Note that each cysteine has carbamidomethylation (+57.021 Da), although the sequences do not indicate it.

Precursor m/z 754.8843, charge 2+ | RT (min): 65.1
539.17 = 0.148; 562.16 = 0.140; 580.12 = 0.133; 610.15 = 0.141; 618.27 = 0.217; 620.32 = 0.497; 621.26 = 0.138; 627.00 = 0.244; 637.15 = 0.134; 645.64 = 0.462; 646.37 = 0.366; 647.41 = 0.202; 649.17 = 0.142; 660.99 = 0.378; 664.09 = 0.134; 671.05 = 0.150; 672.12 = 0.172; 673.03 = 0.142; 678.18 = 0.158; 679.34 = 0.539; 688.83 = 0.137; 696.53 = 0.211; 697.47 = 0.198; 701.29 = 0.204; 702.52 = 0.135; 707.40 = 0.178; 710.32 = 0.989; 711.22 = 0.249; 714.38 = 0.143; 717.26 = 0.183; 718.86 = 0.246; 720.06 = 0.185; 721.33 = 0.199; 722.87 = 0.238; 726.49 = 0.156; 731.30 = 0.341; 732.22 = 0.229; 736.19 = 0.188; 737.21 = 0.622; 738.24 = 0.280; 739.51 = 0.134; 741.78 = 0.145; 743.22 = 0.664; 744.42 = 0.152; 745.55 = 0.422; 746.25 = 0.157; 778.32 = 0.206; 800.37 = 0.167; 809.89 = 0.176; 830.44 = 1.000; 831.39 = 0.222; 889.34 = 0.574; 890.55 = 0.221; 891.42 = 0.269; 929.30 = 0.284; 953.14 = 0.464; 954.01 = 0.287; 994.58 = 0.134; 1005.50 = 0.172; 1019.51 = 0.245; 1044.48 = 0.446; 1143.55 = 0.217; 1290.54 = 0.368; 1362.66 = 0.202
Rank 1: FAFVDVSPEELQK
Certainty: 0.99
Could also be: n/a
Theoretical neutral mass: 1507.7559 Da; Explained intensity: 30%; Bond coverage: 8 of 12
Fragment ions: 830.44 = y(7), 743.22 = y(6), 679.34 = b(6), 1044.48 = y(9), 745.55 = parent-18^2+, 1290.54 = y(11), 646.37 = y(5), 929.30 = y(8), 831.39 = y(7) isotope, 1143.55 = y(10), 647.41 = y(5) isotope, 1362.66 = b(12), 562.16 = b(5)-18, 580.12 = b(5)

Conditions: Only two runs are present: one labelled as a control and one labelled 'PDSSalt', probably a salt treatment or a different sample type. The protein sample was treated with trypsin for digestion. These are CID spectra. Low-resolution MS/MS; allow 0.5 m/z on fragment masses.